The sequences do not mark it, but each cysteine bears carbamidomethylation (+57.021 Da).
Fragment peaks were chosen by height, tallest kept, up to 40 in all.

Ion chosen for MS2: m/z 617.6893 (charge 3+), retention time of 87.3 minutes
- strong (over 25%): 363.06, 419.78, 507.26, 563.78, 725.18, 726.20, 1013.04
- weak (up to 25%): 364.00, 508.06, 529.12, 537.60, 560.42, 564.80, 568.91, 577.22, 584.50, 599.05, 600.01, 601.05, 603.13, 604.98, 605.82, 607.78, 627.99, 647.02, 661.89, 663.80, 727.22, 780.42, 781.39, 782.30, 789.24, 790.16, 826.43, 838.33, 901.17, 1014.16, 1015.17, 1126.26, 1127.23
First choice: VPYDWAPAILPVQILR - fairly confident
Monoisotopic mass: 1850.0454 Da
Cleavages seen: 6 of 15
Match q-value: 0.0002
Precursor neutral mass: 1850.046 Da
Annotation:
y6^2 363.06
y7^2 419.78
b9^2 507.26
y4 529.12
y10^2 560.42
b10^2 563.78
b11-H2O^2 603.13
y5 627.99
b12^2 661.89
y6 725.18
y6 13C 726.20
b14^2 782.30
y7 838.33
b9 1013.04
b9 13C 1014.16
b10 1126.26

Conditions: Enzyme used for proteolysis: trypsin. Fragmentation type: CID. The fragment scans are low resolution (about ±0.5 m/z).